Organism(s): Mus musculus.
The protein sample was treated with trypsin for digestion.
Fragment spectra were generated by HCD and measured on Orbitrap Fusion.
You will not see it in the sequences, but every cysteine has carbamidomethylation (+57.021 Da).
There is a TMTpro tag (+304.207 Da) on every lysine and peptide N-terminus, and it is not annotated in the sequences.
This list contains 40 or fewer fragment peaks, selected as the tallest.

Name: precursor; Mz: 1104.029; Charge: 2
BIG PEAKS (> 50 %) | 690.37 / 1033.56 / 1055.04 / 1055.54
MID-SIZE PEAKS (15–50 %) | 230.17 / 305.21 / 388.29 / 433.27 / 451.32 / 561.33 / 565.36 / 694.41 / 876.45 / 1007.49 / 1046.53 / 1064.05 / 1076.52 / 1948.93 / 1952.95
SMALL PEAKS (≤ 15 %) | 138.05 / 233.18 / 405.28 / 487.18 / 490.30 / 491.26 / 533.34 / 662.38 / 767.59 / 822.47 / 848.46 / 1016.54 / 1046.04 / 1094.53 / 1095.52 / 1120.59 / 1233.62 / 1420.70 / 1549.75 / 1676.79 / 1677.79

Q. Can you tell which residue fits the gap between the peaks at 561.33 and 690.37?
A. The interval measures 129.04 and matches glutamate (E), residue mass 129.04.

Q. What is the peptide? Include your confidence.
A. QGAEWMS[Phospho]PNQENK (almost certain, 99%)

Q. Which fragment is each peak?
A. precursor-H3PO4++ isotope 1055.54, y6+ 1033.56, precursor-H3PO4++ 1055.04, b4+ 690.37, b7-H3PO4+ 1076.52, b1+ 433.27, intact tag 305.21, b5+ 876.45, y1+ 451.32, y2+ 565.36, b3+ 561.33, b6+ 1007.49, y3+ 694.41, b2+ 490.30, y8-H3PO4+ 1233.62, a5+ 848.46, y4+ 822.47, a3+ 533.34, y12-H3PO4+ isotope 1677.79, a4+ 662.38, a1+ 405.28, y12-H3PO4+ 1676.79, y6-NH3+ 1016.54, precursor-NH3++ 1095.52

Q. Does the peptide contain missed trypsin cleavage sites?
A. No.

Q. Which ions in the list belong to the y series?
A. y1, y2, y3, y4 and y6.